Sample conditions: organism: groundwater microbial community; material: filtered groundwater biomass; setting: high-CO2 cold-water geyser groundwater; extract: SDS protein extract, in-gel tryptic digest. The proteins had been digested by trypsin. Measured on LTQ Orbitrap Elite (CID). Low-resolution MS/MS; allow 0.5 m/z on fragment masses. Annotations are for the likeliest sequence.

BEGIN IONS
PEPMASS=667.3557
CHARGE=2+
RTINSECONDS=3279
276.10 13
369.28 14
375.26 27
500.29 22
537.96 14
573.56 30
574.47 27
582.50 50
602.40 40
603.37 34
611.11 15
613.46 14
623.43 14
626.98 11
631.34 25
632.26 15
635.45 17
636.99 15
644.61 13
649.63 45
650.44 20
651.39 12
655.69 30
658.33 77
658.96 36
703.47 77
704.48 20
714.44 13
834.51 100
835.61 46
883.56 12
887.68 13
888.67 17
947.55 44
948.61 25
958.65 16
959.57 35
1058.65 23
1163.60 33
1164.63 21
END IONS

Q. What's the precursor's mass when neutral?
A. 1332.697 Da, found by subtracting 1.00728 from the m/z and multiplying the difference by 2.

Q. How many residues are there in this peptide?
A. 12 amino acid residues.

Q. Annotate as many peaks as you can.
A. 276.10 y2+ +EK | 375.26 y3+ +V | 602.40 y5+ +NI | 703.47 y6+ +T | 834.51 y7+ +M | 947.55 y8+ +L | 1163.60 y10+ +SE | 582.50 y10++ | 500.29 b5+ | 631.34 b6+ +M | 959.57 b9+ +TNI | 1058.65 b10+ +V | 369.28 b4-H2O+ | 714.44 b7-H2O+ | 658.33 precursor-H2O++ | 704.48 y6+ isotope | 835.61 y7+ isotope | 948.61 y8+ isotope | 1164.63 y10+ isotope

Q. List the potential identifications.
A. AVSELMTNIVEK (very high)